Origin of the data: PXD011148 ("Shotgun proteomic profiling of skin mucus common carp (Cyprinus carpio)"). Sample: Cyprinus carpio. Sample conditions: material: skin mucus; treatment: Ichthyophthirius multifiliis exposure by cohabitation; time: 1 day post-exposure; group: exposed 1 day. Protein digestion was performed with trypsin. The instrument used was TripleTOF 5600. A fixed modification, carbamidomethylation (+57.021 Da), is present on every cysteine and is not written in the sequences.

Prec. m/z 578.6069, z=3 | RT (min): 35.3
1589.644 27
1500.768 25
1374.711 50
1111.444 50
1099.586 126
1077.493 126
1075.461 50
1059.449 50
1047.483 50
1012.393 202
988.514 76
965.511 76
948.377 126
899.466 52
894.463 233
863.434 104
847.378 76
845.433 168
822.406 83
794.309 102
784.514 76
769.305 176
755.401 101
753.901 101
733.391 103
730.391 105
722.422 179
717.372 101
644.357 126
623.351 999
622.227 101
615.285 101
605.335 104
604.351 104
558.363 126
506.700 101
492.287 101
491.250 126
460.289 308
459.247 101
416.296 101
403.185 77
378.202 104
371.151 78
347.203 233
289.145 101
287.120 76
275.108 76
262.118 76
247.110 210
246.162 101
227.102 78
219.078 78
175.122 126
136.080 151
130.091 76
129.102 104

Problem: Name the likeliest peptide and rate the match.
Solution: AM[+15.9949]CKDFAGDVYLTAR
Confidence: secure

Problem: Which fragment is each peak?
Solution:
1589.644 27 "?"
1500.768 25 "?"
1374.711 50 "?"
1111.444 50 "b10"
1099.586 126 "?"
1077.493 126 "?"
1075.461 50 "?"
1059.449 50 "?"
1047.483 50 "?"
1012.393 202 "b9"
988.514 76 "?"
965.511 76 "y9"
948.377 126 "?"
899.466 52 "?"
894.463 233 "y8"
863.434 104 "?"
847.378 76 "?"
845.433 168 "?"
822.406 83 "?"
794.309 102 "?"
784.514 76 "?"
769.305 176 "b6"
755.401 101 "?"
753.901 101 "?"
733.391 103 "?"
730.391 105 "?"
722.422 179 "y6"
717.372 101 "?"
644.357 126 "?"
623.351 999 "y5"
622.227 101 "b5"
615.285 101 "?"
605.335 104 "y5-H2O"
604.351 104 "?"
558.363 126 "?"
506.700 101 "b9++"
492.287 101 "?"
491.250 126 "internal DVYL"
460.289 308 "y4"
459.247 101 "?"
416.296 101 "?"
403.185 77 "?"
378.202 104 "internal YLT"
371.151 78 "?"
347.203 233 "y3"
289.145 101 "?"
287.120 76 "?"
275.108 76 "?"
262.118 76 "?"
247.110 210 "?"
246.162 101 "?"
227.102 78 "?"
219.078 78 "b2"
175.122 126 "y1"
136.080 151 "?"
130.091 76 "?"
129.102 104 "?"

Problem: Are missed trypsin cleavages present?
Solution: Yes, 1; the enzyme did not cut after K4.

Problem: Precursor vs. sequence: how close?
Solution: The calculated m/z is 578.6044, so the error is +4.4 ppm.

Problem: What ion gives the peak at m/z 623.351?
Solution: Assignment for m/z 623.351: y5, i.e. the last 5 residues (YLTAR), charge 1+.